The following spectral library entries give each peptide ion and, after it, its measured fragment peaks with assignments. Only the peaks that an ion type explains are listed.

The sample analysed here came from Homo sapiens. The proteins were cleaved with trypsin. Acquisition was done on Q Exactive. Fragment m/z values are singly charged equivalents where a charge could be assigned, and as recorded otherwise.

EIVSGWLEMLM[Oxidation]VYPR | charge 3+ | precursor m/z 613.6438
ion at 102.055, 36 "a1"
ion at 104.053, 32 "imm M"
ion at 136.075, 39 "imm Y"
ion at 159.090, 62 "imm W"
ion at 175.118, 54 "y1"
ion at 187.106, 24 "int. VS"
ion at 215.137, 92 "a2"
ion at 243.133, 26 "b2"
ion at 272.170, 19 "y2"
ion at 435.232, 95 "y3"
ion at 534.299, 100 "y4"
ion at 681.335, 42 "y5"
ion at 794.416, 28 "y6"
ion at 914.452, 32 "b8"
ion at 925.457, 65 "y7"
Probability correct: 98%

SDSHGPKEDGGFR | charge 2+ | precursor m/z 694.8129
ion at 110.071, 11 "imm H"
ion at 175.117, 6 "y1"
ion at 225.098, 3 "int. SH"
ion at 399.162, 5 "a4"
ion at 427.155, 6 "b4"
ion at 436.227, 13 "y4"
ion at 468.190, 3 "b9-H2O^2"
ion at 484.174, 4 "b5"
ion at 551.253, 3 "y5"
ion at 651.286, 3 "y12^2"
ion at 905.440, 17 "y8"
ion at 953.384, 7 "b9"
ion at 962.464, 36 "y9"
ion at 1099.524, 18 "y10"
ion at 1186.556, 39 "y11"
ion at 1388.614, 100 "precursor"
Probability correct: 99%

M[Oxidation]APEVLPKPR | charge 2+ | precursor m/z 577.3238
ion at 102.055, 5 "imm E"
ion at 112.087, 4 "imm R-NH3"
ion at 158.091, 7 "y1-NH3"
ion at 175.118, 30 "y1"
ion at 191.084, 27 "a2"
ion at 199.107, 4 "int. PE-CO"
ion at 219.079, 9 "b2"
ion at 227.102, 3 "int. PE"
ion at 439.256, 4 "int. PEVL"
ion at 497.317, 20 "y4"
ion at 610.401, 11 "y5"
ion at 709.468, 4 "y6"
ion at 935.564, 100 "y8"
Probability correct: 99%

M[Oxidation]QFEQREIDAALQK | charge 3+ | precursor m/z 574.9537
ion at 101.071, 39 "imm Q"
ion at 102.055, 21 "imm E"
ion at 120.081, 87 "imm F"
ion at 129.102, 100 "y1-H2O"
ion at 130.086, 35 "y1-NH3"
ion at 147.112, 53 "y1"
ion at 212.103, 24 "b2-CH4SO"
ion at 530.327, 16 "y5"
ion at 645.355, 24 "y6"
ion at 887.494, 17 "y8"
ion at 1171.640, 30 "y10"
ion at 1271.597, 18 "b11-CH4SO"
ion at 1300.692, 38 "y11"
ion at 1447.741, 50 "y12"
ion at 1558.780, 20 "y13-NH3"
Probability correct: 99%